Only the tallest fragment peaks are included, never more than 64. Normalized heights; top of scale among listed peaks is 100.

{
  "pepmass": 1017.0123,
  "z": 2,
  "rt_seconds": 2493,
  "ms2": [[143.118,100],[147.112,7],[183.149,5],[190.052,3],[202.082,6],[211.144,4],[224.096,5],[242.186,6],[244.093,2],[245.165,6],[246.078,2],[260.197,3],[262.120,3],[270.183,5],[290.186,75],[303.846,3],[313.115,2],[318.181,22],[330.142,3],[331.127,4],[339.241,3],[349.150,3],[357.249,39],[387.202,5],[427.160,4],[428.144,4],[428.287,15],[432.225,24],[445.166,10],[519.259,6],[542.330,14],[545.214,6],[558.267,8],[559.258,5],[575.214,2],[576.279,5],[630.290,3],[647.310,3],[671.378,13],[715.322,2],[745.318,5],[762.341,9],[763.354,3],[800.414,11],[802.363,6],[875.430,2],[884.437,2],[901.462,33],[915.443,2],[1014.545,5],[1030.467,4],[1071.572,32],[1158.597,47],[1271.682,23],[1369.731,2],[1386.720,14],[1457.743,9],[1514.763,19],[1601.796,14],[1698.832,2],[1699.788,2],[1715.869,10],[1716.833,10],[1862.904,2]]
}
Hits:
#1 [Carbamidomethyl]-IFNSGADLSGITEENAPLK, uncertain
Measured neutral mass: 2032.010 Da
Ion assignments:
m/z 143.12: a1
m/z 147.11: y1
m/z 183.15: PL-CO internal
m/z 202.08: NS internal
m/z 211.14: PL internal
m/z 242.19: y2-H2O
m/z 244.09: EN internal
m/z 260.20: y2
m/z 262.12: FN internal
m/z 290.19: a2
m/z 318.18: b2
m/z 330.14: NSGA internal
m/z 331.13: SGAD internal
m/z 339.24: y3-H2O
m/z 349.15: FNS internal
m/z 357.25: y3
m/z 428.29: y4
m/z 432.23: b3
m/z 519.26: b4
m/z 542.33: y5
m/z 558.27: b5-H2O
m/z 559.26: b5-NH3
m/z 576.28: b5
m/z 630.29: b6-NH3
m/z 647.31: b6
m/z 671.38: y6
m/z 745.32: b7-NH3
m/z 762.34: b7
m/z 800.41: y7
m/z 875.43: b8
m/z 884.44: y8-NH3
m/z 901.46: y8
m/z 1014.55: y9
m/z 1071.57: y10
m/z 1158.60: y11
m/z 1271.68: y12
m/z 1386.72: y13
m/z 1457.74: y14
m/z 1514.76: y15
m/z 1601.80: y16
m/z 1698.83: y17-NH3
m/z 1862.90: y18

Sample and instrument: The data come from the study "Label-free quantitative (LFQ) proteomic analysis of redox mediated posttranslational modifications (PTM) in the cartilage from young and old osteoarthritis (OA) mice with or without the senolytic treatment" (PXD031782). Sample source (organism): Mus musculus. Recorded for this sample: strain: C57BL/6; material: knee joint cartilage; health: osteoarthritis (anterior cruciate ligament transection). The proteins had been digested by trypsin. These spectra were measured on Q Exactive HF.